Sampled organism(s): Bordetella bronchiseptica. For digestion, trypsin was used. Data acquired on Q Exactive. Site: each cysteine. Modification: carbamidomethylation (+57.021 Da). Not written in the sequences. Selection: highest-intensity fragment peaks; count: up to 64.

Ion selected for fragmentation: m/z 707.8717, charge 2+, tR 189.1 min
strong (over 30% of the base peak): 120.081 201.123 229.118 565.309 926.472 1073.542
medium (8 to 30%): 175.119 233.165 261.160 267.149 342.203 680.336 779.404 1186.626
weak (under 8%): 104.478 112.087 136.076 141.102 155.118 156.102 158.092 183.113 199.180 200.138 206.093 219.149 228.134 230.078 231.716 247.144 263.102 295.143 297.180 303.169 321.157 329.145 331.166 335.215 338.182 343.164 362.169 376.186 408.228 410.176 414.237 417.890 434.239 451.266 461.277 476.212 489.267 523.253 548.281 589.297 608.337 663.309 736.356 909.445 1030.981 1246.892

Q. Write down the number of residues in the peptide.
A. It has 11 residues.

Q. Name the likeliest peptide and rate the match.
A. DILFFVDNIYR 99%

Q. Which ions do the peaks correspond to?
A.
112.087	Imm-R-NH3
120.081	Imm-F
136.076	Imm-Y
158.092	y1-NH3
175.119	y1
200.138	int NI-CO
201.123	a2
219.149	int FV-CO
228.134	int NI
229.118	b2
230.078	int DN
233.165	int LF-CO
247.144	int FV
261.160	int LF
267.149	int FF-CO
295.143	int FF
321.157	y2-NH3
329.145	int VDN
338.182	y2
342.203	b3
362.169	int FVD
408.228	int LFF
434.239	y3-NH3
451.266	y3
461.277	a4
476.212	int FVDN
489.267	b4
548.281	y4-NH3
565.309	y4
663.309	y5-NH3
680.336	y5
779.404	y6
909.445	y7-NH3
926.472	y7
1073.542	y8
1186.626	y9